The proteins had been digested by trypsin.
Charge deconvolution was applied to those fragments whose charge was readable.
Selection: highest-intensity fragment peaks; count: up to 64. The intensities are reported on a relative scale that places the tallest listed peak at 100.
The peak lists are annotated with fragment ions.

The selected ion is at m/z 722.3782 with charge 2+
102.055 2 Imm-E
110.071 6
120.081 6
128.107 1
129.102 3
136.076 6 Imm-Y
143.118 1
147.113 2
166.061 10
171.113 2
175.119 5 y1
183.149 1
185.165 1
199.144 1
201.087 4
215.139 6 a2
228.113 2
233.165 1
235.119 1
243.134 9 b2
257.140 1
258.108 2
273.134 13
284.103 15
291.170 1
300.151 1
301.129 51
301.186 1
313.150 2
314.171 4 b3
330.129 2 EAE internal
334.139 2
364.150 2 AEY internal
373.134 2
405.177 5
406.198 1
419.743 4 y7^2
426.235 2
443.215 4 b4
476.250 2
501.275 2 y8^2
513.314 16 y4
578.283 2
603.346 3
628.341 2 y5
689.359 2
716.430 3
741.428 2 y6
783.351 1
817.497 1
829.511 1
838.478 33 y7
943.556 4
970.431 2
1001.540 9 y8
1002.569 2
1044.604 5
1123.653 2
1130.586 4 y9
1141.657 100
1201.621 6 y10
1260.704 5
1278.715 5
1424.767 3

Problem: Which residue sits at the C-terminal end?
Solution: Arginine, written R.

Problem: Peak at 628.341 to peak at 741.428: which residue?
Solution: The spacing comes out at 113.087. That corresponds to leucine or isoleucine (L/I), residue mass 113.084.

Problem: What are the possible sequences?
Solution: LEAEYPLDPLQR (99%)

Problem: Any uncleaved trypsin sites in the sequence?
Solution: No, none.

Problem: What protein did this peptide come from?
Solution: FRIGIDA-like protein (LOC104241421, A0A1U7Y5Z1, Nicotiana sylvestris), residues 424 to 435 (not unique: other genes encoding it, 2).

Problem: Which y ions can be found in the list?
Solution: y1, y4, y5, y6, y7, y8, y9 and y10.